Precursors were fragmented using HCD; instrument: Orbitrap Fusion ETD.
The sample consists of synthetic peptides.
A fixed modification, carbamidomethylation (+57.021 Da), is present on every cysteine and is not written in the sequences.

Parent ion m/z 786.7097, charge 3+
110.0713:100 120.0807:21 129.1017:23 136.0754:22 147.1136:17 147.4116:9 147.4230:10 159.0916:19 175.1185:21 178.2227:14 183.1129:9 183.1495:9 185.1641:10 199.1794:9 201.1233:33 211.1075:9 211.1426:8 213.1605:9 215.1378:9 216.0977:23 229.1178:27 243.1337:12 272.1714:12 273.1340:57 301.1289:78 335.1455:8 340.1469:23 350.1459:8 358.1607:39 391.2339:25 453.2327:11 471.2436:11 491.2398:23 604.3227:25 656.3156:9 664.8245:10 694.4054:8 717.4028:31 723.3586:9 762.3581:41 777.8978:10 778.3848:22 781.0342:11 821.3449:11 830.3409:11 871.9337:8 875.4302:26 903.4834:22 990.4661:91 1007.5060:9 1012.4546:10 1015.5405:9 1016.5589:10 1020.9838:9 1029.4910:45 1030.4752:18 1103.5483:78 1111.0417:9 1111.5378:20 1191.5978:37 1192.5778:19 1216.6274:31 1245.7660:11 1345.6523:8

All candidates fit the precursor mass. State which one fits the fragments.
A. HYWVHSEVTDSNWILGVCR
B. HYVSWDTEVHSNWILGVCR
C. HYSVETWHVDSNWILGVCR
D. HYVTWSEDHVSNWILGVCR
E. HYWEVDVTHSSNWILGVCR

The answer is E. For the b and y ions, the match counts are 12 for A, 11 for B, 12 for C, 11 for D and 16 for E.

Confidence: firm
Ion assignments:
110.0713 immonium H
136.0754 immonium Y
159.0916 immonium W
175.1185 y1
183.1129 int(VT-H2O)
201.1233 int(VT)
211.1075 int(EV-H2O)
229.1178 int(EV)
273.1340 a2
301.1289 b2
335.1455 y2
350.1459 int(YW)
358.1607 b5 2+
491.2398 y4
604.3227 y5
656.3156 y11-NH3 2+
664.8245 y11 2+
717.4028 y6
781.0342 p-NH3 3+
821.3449 b13 2+
830.3409 b6
871.9337 y15 2+
903.4834 y7
1020.9838 y17-NH3 2+
1029.4910 y17 2+
1030.4752 b8
1111.0417 y18 2+
1111.5378 y18 2+ isotope
1191.5978 y10